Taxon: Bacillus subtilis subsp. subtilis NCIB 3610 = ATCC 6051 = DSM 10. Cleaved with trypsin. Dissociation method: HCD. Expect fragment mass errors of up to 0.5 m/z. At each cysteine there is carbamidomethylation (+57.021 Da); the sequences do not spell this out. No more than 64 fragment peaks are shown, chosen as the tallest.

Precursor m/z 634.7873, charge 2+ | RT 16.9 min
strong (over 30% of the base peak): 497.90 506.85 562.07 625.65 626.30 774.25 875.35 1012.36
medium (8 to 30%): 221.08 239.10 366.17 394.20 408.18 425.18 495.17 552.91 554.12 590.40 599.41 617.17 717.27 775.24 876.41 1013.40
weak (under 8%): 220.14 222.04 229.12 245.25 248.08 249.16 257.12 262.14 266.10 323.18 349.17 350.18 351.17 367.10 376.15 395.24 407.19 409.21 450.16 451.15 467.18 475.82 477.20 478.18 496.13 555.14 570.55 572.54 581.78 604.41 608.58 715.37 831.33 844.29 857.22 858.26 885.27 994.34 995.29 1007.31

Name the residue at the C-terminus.
Arginine, symbol R.

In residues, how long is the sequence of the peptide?
11 residues.

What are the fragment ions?
y2	262.14
y3	425.18
y5	717.27
y6	774.25
y7	875.35
y8	1012.36
y8++	506.85
y10++	599.41
b3	257.12
b4	394.20
b5	495.17
b7	715.37
b8	844.29
b9	1007.31
y3-H2O	407.19
y3-NH3	408.18
y8-H2O	994.34
y8-H2O++	497.90
y10-H2O++	590.40
b3-H2O	239.10
b4-H2O	376.15
b5-H2O	477.20
a3	229.12
a4	366.17
a5	467.18
prec-H2O++	625.65
b4 iso1	395.24
y3-NH3 iso1	409.21
b5 iso1	496.13
y6 iso1	775.24
y7 iso1	876.41
y8 iso1	1013.40

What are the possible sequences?
AGQHTGYEYSR 0.99

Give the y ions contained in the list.
y2, y3, y5, y6, y7, y8 and y10.

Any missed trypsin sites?
Missed sites: 0.